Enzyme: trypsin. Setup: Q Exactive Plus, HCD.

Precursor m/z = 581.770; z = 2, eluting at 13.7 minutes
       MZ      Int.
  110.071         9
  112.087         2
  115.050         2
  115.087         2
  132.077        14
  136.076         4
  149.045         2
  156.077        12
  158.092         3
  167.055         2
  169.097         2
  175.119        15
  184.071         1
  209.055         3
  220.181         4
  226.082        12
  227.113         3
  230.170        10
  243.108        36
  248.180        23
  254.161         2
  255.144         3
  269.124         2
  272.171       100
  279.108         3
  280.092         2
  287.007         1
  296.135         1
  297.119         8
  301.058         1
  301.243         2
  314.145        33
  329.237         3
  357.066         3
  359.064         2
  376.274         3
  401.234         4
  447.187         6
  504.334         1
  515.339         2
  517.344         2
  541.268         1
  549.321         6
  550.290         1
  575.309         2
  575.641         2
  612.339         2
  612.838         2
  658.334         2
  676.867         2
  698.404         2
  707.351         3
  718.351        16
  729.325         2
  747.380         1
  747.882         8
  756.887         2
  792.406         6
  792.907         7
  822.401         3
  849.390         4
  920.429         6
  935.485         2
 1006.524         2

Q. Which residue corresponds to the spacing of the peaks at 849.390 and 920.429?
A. The match is alanine (A): gap 71.039, residue mass 71.037.

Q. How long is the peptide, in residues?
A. The peptide has 10 residues.

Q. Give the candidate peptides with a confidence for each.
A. NQAMPAYDPR
Conf.: 99%

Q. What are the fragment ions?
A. 175.119 y1, 272.171 y2, 718.351 y6, 849.390 y7, 920.429 y8, 243.108 b2, 314.145 b3, 158.092 y1-NH3, 254.161 y2-H2O, 255.144 y2-NH3, 226.082 b2-NH3, 296.135 b3-H2O, 297.119 b3-NH3, 169.097 internal PA, 447.187 internal PAYD, 112.087 R-NH3 immonium, 136.076 Y immonium

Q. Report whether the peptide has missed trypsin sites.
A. Missed cleavages: none.

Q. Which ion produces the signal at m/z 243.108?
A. The peak at m/z 243.108 belongs to b2, i.e. the first 2 residues (NQ), charge 1+.

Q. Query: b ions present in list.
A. b2 and b3.

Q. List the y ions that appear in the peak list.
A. y1, y2, y6, y7 and y8.